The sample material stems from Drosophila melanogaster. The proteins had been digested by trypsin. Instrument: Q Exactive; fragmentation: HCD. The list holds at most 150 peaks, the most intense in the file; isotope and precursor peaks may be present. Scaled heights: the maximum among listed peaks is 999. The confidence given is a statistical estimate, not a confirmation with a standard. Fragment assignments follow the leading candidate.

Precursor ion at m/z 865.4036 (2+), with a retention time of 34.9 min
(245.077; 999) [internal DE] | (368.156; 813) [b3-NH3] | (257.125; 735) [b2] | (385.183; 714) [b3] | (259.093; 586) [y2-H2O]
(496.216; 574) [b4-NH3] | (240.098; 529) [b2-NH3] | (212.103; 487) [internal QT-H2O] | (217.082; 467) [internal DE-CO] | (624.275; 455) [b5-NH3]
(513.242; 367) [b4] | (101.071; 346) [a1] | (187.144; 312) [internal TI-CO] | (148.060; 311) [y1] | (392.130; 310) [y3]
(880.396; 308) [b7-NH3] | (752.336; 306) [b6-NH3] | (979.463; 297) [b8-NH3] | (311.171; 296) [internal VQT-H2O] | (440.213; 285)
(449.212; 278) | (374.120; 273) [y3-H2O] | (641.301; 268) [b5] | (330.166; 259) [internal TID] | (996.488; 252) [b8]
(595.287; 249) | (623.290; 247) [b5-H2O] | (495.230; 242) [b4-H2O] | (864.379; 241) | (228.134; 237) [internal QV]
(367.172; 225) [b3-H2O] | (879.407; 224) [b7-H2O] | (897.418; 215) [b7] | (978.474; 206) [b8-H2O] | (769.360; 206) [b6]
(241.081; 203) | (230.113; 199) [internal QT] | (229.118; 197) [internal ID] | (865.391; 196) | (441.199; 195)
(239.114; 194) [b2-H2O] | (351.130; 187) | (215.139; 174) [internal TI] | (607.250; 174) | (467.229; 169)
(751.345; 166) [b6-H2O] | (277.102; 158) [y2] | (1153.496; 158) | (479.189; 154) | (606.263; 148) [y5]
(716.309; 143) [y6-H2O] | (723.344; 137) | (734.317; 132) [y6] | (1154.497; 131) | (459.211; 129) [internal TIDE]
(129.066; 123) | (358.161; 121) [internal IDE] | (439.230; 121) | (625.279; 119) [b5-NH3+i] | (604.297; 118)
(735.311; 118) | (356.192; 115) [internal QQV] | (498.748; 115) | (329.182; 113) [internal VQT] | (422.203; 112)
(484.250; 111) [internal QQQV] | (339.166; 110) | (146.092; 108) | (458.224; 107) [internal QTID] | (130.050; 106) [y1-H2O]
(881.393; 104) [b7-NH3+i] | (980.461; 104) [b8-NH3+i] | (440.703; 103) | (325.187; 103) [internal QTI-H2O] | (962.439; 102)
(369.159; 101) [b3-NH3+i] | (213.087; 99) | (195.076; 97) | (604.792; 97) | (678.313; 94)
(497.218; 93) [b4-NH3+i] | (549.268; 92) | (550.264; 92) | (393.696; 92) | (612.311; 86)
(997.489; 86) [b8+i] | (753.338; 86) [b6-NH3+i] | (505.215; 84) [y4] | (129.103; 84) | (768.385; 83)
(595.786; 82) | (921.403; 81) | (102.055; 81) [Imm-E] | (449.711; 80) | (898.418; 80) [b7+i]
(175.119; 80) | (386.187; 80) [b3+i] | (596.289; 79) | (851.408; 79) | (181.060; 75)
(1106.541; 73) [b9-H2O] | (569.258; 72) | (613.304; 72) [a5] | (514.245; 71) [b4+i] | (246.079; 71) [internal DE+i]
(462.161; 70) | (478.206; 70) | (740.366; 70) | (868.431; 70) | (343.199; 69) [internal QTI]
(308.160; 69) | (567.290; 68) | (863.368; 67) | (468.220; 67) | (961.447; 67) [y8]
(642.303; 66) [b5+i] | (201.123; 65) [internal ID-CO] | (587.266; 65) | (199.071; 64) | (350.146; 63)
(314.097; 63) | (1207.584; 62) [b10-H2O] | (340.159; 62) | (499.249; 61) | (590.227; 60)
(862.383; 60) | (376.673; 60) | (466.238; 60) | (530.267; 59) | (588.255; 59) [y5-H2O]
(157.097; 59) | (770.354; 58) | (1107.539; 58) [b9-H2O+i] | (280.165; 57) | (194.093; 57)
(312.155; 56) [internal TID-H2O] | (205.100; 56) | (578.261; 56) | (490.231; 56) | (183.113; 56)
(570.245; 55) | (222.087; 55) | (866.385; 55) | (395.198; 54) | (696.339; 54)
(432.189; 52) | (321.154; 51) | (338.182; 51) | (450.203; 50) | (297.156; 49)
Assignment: QQQQQQQVQTIDEE
Probability: 0.99
Modifications: none | Formula: C69H112N22O30 | Theoretical neutral mass: 1728.7915 Da | From protein: Eukaryotic translation initiation factor 3 subunit C (eIF3c, A1ZAX1) | Position in protein: 897-910 | Organism: Drosophila melanogaster | Order taken from the database: none